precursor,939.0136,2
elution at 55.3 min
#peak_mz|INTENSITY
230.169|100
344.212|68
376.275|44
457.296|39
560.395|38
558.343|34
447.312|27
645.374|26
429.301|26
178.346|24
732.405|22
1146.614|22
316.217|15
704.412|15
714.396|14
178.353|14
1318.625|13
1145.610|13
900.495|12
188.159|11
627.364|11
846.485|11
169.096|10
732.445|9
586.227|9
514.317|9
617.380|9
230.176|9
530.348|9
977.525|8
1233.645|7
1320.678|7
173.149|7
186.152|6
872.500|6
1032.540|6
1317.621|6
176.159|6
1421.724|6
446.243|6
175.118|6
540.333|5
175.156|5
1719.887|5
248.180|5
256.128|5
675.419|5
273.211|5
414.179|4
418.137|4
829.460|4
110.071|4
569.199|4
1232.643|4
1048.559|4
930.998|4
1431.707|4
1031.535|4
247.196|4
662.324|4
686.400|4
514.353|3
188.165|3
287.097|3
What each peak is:
| m/z | ion |
|---|---|
| 376.275 | y1 |
| 447.312 | y2 |
| 560.395 | y3 |
| 675.419 | y4 |
| 732.445 | y5 |
| 846.485 | y6 |
| 977.525 | y7 |
| 1048.559 | y8 |
| 1145.610 | y9 |
| 1232.643 | y10 |
| 344.212 | b1 |
| 457.296 | b2 |
| 558.343 | b3 |
| 645.374 | b4 |
| 732.405 | b5 |
| 829.460 | b6 |
| 900.495 | b7 |
| 1031.535 | b8 |
| 1317.621 | b11 |
| 540.333 | b3-H2O |
| 627.364 | b4-H2O |
| 714.396 | b5-H2O |
| 316.217 | a1 |
| 429.301 | a2 |
| 530.348 | a3 |
| 617.380 | a4 |
| 704.412 | a5 |
| 872.500 | a7 |
| 169.096 | internal-PA |
| 256.128 | internal-SPA |
| 287.097 | internal-NGD |
| 414.179 | internal-PAMN |
| 418.137 | internal-MNGD |
| 586.227 | internal-PAMNGD |
| 230.169 | cleaved tag |
Top hit: (tmt)-NLTSSPAMNGDLAK(tmt)
Estimated confidence: 0.99
Close rivals: none found
PTMs: a TMT 6/10/11-plex tag on the N-terminus and a TMT 6/10/11-plex tag on K14
Calculated mass: 1876.0130 Da
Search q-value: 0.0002
Protein match: 182 kDa tankyrase-1-binding protein (Tnks1bp1, P58871)
Species: Mus musculus
Neutral mass: 1876.013 Da
Order not shown by the fragments: none

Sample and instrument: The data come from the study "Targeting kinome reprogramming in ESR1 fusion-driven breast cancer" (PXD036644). The study covers Homo sapiens and Mus musculus. Cryo-pulverized tumors lysed in 8M urea, LysC/trypsin digested, TMT11 labelled, high-pH RP fractionated (96 to 25 fractions); Fe-NTA phosphopeptide enrichment; Easy-nLC 1200 with Orbitrap Fusion Lumos, HCD. Recorded for this sample: material: patient-derived xenograft tumor; clinical group: ER-positive breast cancer; fraction: 04. enzyme=trypsin. Ion dissociation was performed by HCD.